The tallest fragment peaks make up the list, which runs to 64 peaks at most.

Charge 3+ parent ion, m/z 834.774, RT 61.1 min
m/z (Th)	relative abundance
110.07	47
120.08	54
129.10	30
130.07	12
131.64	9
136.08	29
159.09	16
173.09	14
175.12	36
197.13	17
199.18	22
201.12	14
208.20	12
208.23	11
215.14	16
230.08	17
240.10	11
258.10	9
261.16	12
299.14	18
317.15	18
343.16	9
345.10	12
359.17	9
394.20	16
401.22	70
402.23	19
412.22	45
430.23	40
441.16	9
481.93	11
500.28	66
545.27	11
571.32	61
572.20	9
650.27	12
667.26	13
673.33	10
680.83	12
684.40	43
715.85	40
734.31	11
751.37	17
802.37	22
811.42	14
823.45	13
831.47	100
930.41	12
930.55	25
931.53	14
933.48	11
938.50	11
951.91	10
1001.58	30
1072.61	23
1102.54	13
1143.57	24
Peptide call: TAGSLPGLNYQEQAAAVFLAVPER (high)
Modifications: none
Residues whose order the peaks leave open: T1-A2, G3-S4, P6-Q11, E12-A14, P22-E23
Fragment matches:
120.08,imm F
136.08,imm Y
173.09,b_2
175.12,y_1
197.13,int VP
201.12,int SL
261.16,int FL
299.14,b_4-18
317.15,b_4
401.22,y_3
412.22,b_5-18
430.23,b_5
500.28,y_4
545.27,int PGLNY
571.32,y_5
684.40,y_6
831.47,y_7
930.55,y_8
1001.58,y_9
1072.61,y_10
1102.54,b_11

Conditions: For digestion, trypsin was used. Precursors were fragmented using HCD; instrument: Q Exactive.